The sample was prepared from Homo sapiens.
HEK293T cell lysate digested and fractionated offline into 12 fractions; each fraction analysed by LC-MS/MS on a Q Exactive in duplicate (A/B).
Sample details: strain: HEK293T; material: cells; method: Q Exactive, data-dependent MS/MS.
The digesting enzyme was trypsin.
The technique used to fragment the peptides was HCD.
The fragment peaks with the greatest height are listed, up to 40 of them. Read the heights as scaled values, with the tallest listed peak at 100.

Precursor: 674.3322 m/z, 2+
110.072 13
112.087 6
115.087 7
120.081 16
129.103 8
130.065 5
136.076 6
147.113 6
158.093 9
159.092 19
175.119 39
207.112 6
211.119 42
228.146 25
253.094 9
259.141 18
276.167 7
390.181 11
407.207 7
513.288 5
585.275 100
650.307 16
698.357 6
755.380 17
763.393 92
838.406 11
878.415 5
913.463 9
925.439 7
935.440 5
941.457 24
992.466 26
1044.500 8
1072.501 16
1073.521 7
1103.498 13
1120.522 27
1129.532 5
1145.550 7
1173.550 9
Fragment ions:
- Imm-R-NH3, 112.087
- y1-NH3, 158.093
- Imm-W, 159.092
- y1, 175.119
- b2-NH3, 211.119
- b2, 228.146
- y2-NH3, 259.141
- y2, 276.167
- y3-NH3, 390.181
- y3, 407.207
- b6, 585.275
- y5, 650.307
- b7, 698.357
- b8, 755.380
- y6, 763.393
- y7, 878.415
- a9, 913.463
- y8, 935.440
- b9, 941.457
- y9, 992.466
- a10, 1044.500
- b10, 1072.501
- y10-NH3, 1103.498
- y10, 1120.522
- a11, 1145.550
- b11, 1173.550
Top hit: ARQGGDLGWMTR (confidence 0.99)
Mods: none
Calculated mass: 1346.6514 Da
Matched intensity: 84%
Protein match: Peptidyl-prolyl cis-trans isomerase NIMA-interacting 4 (PIN4, Q9Y237)
Order not fixed by the main ion series: A1-R2